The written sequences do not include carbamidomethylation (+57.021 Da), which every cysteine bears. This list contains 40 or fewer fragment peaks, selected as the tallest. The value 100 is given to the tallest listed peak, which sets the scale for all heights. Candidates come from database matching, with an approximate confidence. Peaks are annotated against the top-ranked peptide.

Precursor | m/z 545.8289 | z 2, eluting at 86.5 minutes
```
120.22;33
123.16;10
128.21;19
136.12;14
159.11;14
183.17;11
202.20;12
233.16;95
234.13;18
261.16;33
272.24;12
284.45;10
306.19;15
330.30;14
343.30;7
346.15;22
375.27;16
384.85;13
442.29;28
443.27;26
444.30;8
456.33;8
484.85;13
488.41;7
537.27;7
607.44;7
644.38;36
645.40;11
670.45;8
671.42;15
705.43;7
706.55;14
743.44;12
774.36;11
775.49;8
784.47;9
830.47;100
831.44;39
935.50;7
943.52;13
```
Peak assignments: 375.27 -> y3; 488.41 -> y4; 644.38 -> y6; 743.44 -> y7; 830.47 -> y8; 943.52 -> y9; 261.16 -> b2; 330.30 -> b3-H2O; 233.16 -> a2; 645.40 -> y6 isotope; 831.44 -> y8 isotope
Candidate: FLSVGVIVEK (0.99)
PTMs: none
Formula: C52H87N11O14
Theoretical neutral mass: 1089.6434 Da
Explained intensity: 49%
Backbone bonds with an ion: 6 of 9
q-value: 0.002
Protein: Microsomal triglyceride transfer protein large subunit (mttp, A0A0R4IVV0)
Taxon: Danio rerio
Measured neutral mass: 1089.643 Da

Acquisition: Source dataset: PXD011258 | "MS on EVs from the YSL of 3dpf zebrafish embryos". The sample is from Danio rerio. Conditions of this sample: material: extracellular vesicles. Cleavage enzyme: trypsin. Fragmentation was carried out by HCD, with LTQ Orbitrap as the instrument. Fragment tolerance: 0.5 m/z.